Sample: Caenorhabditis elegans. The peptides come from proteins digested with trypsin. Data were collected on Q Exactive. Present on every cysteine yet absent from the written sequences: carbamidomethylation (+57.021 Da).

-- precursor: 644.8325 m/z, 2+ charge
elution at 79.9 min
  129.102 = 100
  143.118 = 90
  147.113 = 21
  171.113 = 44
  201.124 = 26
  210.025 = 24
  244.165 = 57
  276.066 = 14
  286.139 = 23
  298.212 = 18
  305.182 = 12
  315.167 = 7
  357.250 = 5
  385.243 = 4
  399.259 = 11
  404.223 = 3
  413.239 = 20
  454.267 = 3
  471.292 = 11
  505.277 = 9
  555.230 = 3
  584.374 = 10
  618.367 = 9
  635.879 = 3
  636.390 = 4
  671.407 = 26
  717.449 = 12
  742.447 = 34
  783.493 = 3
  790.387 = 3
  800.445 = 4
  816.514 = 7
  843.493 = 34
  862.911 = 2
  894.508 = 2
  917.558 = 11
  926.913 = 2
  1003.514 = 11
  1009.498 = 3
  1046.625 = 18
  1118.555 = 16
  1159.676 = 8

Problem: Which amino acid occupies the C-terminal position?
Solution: K (lysine).

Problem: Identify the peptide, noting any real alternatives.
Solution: GIDCTASLNLPK
Confidence in the match: very strong, 99%
Close rivals: -

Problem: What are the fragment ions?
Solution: y_1+ (147.113) | y_2+ (244.165) | y_3+ (357.250) | y_4+ (471.292) | y_5+ (584.374) | y_6+ (671.407) | y_7+ (742.447) | y_8+ (843.493) | y_9+ (1003.514) | y_10+ (1118.555) | b_2+ (171.113) | b_3+ (286.139) | y_1-H2O+ (129.102) | y_4-NH3+ (454.267) | a_2+ (143.118) | internal SL (201.124) | internal DC (276.066) | internal SLN (315.167)
Likely co-fragmented peptide: KIETVVLSITGK [z=2] - y_3+ (305.182) | y_7+ (717.449) | b_7+ (783.493) | y_8+ (816.514)